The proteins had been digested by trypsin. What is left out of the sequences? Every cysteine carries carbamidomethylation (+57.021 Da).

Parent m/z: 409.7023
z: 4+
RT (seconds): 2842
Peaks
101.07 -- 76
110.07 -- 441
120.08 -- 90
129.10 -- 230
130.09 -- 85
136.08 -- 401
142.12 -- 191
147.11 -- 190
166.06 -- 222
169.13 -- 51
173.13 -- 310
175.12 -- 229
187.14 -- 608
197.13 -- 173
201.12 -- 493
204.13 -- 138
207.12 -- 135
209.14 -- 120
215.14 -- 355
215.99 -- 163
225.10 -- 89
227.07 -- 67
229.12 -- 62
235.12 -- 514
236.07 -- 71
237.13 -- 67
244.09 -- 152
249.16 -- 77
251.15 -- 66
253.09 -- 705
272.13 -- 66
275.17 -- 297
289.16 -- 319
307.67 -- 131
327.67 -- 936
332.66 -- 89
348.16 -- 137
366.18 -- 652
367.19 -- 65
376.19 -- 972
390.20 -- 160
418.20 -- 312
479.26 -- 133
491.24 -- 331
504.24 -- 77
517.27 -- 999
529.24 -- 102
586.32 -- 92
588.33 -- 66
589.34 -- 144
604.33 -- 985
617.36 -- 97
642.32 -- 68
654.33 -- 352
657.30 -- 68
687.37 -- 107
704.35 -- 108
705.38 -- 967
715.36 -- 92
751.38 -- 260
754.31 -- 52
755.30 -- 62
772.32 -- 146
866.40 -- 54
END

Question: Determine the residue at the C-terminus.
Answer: Arginine, symbol R.

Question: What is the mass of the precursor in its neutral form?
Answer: 1634.780 Da, where the mass equals 4 times (m/z − 1.00728).

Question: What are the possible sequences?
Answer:
1. IDHLYQDPHVENR (confidence 99%)

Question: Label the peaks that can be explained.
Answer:
m/z 101.07: imm. Q
m/z 110.07: imm. H
m/z 136.08: imm. Y
m/z 175.12: y1
m/z 201.12: a2
m/z 207.12: internal-PH-CO
m/z 209.14: internal-HV-CO
m/z 225.10: internal-DH-CO
m/z 229.12: b2
m/z 235.12: internal-PH
m/z 237.13: internal-HV
m/z 244.09: internal-QD
m/z 251.15: internal-HL
m/z 253.09: internal-DH
m/z 272.13: y2-NH3
m/z 289.16: y2
m/z 327.67: y5^2
m/z 348.16: b3-H2O
m/z 366.18: b3
m/z 367.19: y6-H2O^2
m/z 376.19: y6^2
m/z 418.20: y3
m/z 479.26: b4
m/z 517.27: y4
m/z 529.24: internal-DHLY
m/z 642.32: b5
m/z 654.33: y5
m/z 751.38: y6
m/z 866.40: y7

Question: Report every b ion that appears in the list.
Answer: b2, b3, b4 and b5.